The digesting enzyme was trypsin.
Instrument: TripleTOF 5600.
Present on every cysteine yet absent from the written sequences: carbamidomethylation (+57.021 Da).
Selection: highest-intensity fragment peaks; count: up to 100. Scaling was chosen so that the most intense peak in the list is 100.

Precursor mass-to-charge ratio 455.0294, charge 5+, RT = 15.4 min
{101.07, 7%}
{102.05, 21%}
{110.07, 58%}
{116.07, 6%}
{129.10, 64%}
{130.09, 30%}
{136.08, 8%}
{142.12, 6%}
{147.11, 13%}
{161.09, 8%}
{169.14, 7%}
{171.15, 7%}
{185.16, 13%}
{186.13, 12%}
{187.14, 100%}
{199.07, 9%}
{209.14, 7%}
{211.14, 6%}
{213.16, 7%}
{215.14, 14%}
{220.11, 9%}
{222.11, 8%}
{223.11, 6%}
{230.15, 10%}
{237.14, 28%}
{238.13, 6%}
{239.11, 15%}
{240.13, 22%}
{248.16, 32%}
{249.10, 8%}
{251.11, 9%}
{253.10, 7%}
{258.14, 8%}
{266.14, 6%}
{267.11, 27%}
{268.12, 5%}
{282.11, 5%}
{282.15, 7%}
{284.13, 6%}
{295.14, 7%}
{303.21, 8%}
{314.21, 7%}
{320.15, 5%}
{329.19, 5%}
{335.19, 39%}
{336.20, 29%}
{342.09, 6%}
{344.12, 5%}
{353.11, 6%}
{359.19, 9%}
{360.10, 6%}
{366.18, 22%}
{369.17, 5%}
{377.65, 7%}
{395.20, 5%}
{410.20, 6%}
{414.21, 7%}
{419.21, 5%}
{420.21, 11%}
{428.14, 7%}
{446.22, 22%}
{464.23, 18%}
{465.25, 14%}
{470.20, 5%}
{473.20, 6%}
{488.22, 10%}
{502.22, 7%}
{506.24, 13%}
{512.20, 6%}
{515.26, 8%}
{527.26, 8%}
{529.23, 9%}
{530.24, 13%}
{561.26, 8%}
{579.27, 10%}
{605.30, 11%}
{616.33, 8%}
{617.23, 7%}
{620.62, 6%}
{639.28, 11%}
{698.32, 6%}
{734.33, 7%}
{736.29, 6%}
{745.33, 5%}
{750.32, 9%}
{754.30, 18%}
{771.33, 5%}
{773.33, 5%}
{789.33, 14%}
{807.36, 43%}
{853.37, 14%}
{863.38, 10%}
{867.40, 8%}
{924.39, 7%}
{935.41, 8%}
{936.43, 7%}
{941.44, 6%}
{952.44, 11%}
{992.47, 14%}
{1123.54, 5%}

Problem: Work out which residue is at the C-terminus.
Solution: Residue: lysine (K).

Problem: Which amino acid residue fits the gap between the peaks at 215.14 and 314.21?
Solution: The gap equals 99.07 and corresponds to valine (V), which has a residue mass of 99.07.

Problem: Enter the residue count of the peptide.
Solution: Peptide length = 21 residues.

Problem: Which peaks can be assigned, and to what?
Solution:
mz,ion
147.11,y1 +K
248.16,y2 +T
335.19,y3 +S
464.23,y4 +E
579.27,y5 +D
750.32,y7 +GN
807.36,y8 +G
992.47,y10 +GK
215.14,b2 +TL
314.21,b3 +V
446.22,b12+++
129.10,y1-H2O
130.09,y1-NH3
230.15,y2-H2O
116.07,y2-NH3++
789.33,y8-H2O
488.22,y10-NH3++
187.14,a2
336.20,internal VVH
342.09,internal EDD-H2O
344.12,internal GGND
360.10,internal EDD
366.18,internal VHE
395.20,internal HEK
465.25,internal VVHE
102.05,Imm-E
110.07,Imm-H

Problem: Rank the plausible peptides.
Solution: TLVVHEKEDDLGKGGNDESTK (prob. 99%)

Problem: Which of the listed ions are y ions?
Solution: y1, y2, y3, y4, y5, y7, y8 and y10.

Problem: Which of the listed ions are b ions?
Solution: b2, b3 and b12.

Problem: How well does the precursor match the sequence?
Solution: The theoretical m/z is 455.0278, which gives an error of +3.5 ppm.